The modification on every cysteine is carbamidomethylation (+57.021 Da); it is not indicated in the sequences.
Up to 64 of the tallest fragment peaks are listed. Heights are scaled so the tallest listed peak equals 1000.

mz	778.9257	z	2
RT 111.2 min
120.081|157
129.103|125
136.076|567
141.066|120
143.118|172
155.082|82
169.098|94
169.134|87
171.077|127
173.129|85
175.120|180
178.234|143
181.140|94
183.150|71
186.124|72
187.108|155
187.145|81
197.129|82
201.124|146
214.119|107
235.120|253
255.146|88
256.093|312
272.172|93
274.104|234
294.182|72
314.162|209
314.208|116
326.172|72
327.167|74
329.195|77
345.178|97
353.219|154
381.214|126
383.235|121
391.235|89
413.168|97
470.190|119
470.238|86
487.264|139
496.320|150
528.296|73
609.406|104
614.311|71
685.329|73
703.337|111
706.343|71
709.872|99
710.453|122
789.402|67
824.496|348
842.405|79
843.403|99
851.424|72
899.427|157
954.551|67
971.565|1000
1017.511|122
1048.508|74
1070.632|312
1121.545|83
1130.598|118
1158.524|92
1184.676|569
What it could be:
1) GTDVNVFNTILTTR[+6.0201], 99%
Monoisotopic mass: 1555.8301 Da; Bonds covered: 10 of 13; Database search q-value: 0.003; Protein: Annexin A1 (ANXA1, P04083); Organism: Homo sapiens; Measured neutral mass: 1555.837 Da; Residues the ladder does not order: G1-D3
Peak assignments:
* 120.081 = F immonium
* 141.066 = b2-H2O
* 181.140 = y1
* 186.124 = int(VN-CO)
* 214.119 = int(VN)
* 256.093 = b3-H2O
* 274.104 = b3
* 383.235 = y3
* 470.190 = b5-NH3
* 496.320 = y4
* 609.406 = y5
* 710.453 = y6
* 824.496 = y7
* 971.565 = y8
* 1070.632 = y9
* 1184.676 = y10

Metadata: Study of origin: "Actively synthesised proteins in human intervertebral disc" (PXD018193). The sample was prepared from Homo sapiens. Conditions of this sample: material: annulus fibrosus; clinical group: adolescent idiopathic scoliosis (young, non-degenerated); treatment: ex vivo explant culture with heavy arginine and lysine in hypoxia (1% oxygen); time: 7 days; medium: arginine- and lysine-free alpha-MEM with 10% dialysed FBS, Arg6 and Lys4. Protease for the digest: trypsin. MS instrument: Orbitrap Fusion Lumos | fragmentation: HCD.